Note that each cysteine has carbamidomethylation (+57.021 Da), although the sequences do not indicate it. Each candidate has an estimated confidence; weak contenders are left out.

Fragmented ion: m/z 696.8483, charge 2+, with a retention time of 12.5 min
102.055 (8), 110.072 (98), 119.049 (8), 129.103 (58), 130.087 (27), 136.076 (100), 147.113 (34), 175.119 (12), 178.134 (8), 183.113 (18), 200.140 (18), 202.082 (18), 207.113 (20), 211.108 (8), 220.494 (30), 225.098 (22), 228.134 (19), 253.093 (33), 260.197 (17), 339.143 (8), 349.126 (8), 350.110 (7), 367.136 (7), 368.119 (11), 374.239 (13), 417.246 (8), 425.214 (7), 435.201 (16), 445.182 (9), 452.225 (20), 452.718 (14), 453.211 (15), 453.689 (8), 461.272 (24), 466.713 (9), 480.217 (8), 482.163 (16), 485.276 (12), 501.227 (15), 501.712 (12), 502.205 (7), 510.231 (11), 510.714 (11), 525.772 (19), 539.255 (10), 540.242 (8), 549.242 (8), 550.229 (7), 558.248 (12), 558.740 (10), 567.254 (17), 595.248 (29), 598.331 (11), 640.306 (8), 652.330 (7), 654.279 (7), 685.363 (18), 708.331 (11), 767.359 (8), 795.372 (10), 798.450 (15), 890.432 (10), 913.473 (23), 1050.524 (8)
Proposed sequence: INDHDLSHSNLK
Confidence: 99%
Other possibilities: n/a
Elemental formula: C58H93N19O21
Calculated monoisotopic mass: 1391.6793 Da
Precursor mass error: +1.9 ppm
Bonds covered: 11 of 11
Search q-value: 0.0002
Species: Saccharomyces cerevisiae
Observed mass: 1391.682 Da
Identified fragments:
- 110.072: H immonium
- 129.103: y1-H2O
- 147.113: y1
- 253.093: internal-DH
- 595.248: b5
- 130.087: y1-NH3
- 461.272: y4
- 913.473: y8
- 225.098: internal-SH
- 452.225: a4
- 228.134: b2
- 525.772: y9^2+
- 685.363: y6
- 202.082: internal-SN
- 200.140: a2
- 260.197: y2
- 567.254: b10^2+
- 482.163: internal-NDHD
- 501.227: b9-H2O^2+
- 798.450: y7
- 453.211: internal-HDLS
- 374.239: y3
- 558.248: b10-H2O^2+
- 510.231: b9^2+
- 368.119: internal-DHD
- 708.331: b6
- 598.331: y5
- 558.740: b10-NH3^2+
- 466.713: b8^2+
- 339.143: internal-HSN
- 1050.524: y9
- 211.108: b2-NH3
- 480.217: b4
- 640.306: y11^2+
- 367.136: internal-NDH
- 425.214: internal-LSHS

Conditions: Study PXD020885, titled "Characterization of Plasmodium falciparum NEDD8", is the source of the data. The sample derives from Saccharomyces cerevisiae. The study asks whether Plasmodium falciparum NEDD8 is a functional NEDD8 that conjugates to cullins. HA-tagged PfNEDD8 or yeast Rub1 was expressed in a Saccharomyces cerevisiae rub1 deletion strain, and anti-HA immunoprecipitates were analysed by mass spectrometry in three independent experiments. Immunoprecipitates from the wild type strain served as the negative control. The sample: strain: BY4741; material: anti-HA immunoprecipitate of cell lysate; genotype: rub1 deletion expressing HA-tagged P. falciparum NEDD8; treatment: anti-HA immunoprecipitation; medium: YPD; extract: in-gel tryptic digest. Digest: trypsin. Spectra from Q Exactive HF, fragmentation method HCD.